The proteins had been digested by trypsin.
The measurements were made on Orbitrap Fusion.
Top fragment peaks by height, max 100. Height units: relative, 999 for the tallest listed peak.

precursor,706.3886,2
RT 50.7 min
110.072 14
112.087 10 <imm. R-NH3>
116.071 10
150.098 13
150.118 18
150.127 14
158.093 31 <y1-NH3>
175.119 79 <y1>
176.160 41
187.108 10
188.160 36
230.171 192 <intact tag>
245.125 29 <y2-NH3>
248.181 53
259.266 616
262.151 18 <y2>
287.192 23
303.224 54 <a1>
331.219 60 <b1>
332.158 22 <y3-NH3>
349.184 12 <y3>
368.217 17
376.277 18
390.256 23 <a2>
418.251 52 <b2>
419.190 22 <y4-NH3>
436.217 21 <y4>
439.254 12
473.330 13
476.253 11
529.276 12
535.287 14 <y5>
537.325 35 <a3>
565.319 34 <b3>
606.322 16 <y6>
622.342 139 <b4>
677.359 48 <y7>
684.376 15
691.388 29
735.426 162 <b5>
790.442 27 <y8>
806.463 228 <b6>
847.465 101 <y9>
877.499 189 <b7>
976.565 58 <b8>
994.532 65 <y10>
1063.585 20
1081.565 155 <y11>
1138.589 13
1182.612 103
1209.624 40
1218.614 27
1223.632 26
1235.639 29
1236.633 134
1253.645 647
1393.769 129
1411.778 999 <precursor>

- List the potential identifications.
  [+229.1629]-TSFGIAAVSSSR, probability 0.99